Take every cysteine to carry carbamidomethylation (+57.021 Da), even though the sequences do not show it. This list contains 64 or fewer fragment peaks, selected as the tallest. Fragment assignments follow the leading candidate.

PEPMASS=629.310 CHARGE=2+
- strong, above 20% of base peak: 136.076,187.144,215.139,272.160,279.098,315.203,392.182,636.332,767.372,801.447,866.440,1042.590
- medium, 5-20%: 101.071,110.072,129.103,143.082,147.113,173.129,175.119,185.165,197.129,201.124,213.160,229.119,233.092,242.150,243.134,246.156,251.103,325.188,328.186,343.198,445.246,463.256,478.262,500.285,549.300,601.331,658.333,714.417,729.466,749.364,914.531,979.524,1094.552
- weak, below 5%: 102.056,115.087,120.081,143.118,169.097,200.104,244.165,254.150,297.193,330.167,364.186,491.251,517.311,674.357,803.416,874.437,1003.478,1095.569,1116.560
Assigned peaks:
175.12: y1 +R
478.26: y4 +TTT
549.30: y5 +A
636.33: y6 +S
767.37: y7 +M
866.44: y8 +V
979.52: y9 +L
1094.55: y10 +D
279.10: b2 +YD
392.18: b3 +L
491.25: b4 +V
749.36: y7-H2O
251.10: a2
364.19: a3
463.26: a4
185.17: LV-CO internal
201.12: DL-CO internal
213.16: LV internal
229.12: DL internal
328.19: DLV internal
136.08: immonium Y
Assignment: YDLVMSATTTR
Confidence: 99%
Elemental formula: C53H88N14O19S | Calculated mass: 1256.6071 Da | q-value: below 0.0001 | Organism: Frankia alni | Neutral mass: 1256.605 Da
Apparently also in the isolation window: TLGALSITGQPAK/2 at m/z 628.87, with y1 147.11, b2 215.14, b3 272.16, y3 315.20, b4 343.20, y5 500.29, y6 601.33, y7 714.42, y8 801.45, y9 914.53, y11 1042.59

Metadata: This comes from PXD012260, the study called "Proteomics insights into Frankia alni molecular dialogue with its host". The analysed material came from Frankia alni ACN14a. Sample details: strain: ACN14a. Proteolysis was carried out with trypsin. Spectra were acquired on Q Exactive.